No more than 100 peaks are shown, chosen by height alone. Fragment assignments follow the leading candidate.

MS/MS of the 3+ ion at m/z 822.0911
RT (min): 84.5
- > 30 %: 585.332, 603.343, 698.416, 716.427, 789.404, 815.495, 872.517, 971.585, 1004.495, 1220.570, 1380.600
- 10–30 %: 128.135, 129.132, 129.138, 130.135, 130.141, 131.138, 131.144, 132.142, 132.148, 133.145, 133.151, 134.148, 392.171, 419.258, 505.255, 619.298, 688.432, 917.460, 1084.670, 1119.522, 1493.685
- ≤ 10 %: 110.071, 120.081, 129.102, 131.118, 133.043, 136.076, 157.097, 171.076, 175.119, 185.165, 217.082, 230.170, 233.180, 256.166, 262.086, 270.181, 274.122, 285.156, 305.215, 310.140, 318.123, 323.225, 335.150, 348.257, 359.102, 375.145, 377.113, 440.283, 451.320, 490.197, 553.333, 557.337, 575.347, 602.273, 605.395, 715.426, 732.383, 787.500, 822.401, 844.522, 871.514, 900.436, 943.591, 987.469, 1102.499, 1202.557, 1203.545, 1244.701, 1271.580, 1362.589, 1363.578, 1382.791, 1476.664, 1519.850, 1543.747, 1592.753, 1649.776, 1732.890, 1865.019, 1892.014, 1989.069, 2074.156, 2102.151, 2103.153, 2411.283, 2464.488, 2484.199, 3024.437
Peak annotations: 872.52 b6, 716.43 b4, 789.40 y7, 815.50 b5, 1380.60 y12, 603.34 b3, 971.59 b7, 1004.50 y9, 585.33 b3-H2O, 698.42 b4-H2O, 1220.57 y11, 419.26 b1, 1119.52 y10, 132.14 tag reporter, 619.30 y5, 392.17 y3, 128.14 tag reporter, 1493.69 y13, 917.46 y8, 131.14 tag reporter, 133.15 tag reporter, 1084.67 b8, 132.15 tag reporter, 129.13 tag reporter, 130.14 tag reporter, 130.14 tag reporter, 129.14 tag reporter, 131.14 tag reporter, 134.15 tag reporter, 133.15 tag reporter, 688.43 a4, 505.26 y4, 175.12 y1, 732.38 y6, 1363.58 y12-NH3, 133.04 immonium C(cam), 943.59 a7, 575.35 a3, 1649.78 y15, 900.44 y8-NH3, 1203.55 y11-NH3, 274.12 int(LC(cam)), 335.15 y2, 602.27 y5-NH3, 1732.89 b14, 1102.50 y10-NH3, 987.47 y9-NH3, 157.10 int(VG), 377.11 int(C(cam)TD), 129.10 int(VG-CO), 270.18 int(IVG), 305.22 tag ion, 1362.59 y12-H2O, 787.50 a5, 262.09 int(C(cam)T), 1244.70 b9, 375.15 y3-NH3, 256.17 int(VGV), 553.33 int(PSIVGV), 490.20 int(LC(cam)TD), 1476.66 y13-NH3, 1202.56 y11-H2O, 844.52 a6, 359.10 int(C(cam)TD-H2O), 217.08 int(TD), 285.16 int(GLN), 318.12 y2-NH3, 1592.75 y14
Rank 1: (tmtpro)-NPSIVGVLC(cam)TDSQGLNLGC(cam)R
How sure: 99%
Modified residues: a TMTpro tag on the N-terminus, carbamidomethylation on C9 and carbamidomethylation on C19
Molecular formula: C96[13C]7H175N29[15N]2O34S2
Calculated monoisotopic mass: 2463.2535 Da
Precursor mass error: -0.8 ppm
Matched intensity: 91%
Bond coverage: 18 of 19
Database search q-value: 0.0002
From protein: Ragulator complex protein LAMTOR5 (Lamtor5, D3ZF11)
Protein positions: 80-99
Taxon: Rattus norvegicus
Neutral mass: 2463.251 Da

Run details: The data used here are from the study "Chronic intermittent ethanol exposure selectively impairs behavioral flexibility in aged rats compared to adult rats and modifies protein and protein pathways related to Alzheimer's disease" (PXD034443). The origin of the sample is Rattus norvegicus. Sample conditions: material: hippocampus; time: aged (70 weeks old at start); tmt mix: ethanol gavage and water gavage rats; fraction: 8. Protease used: trypsin. The instrument used was Q Exactive HF.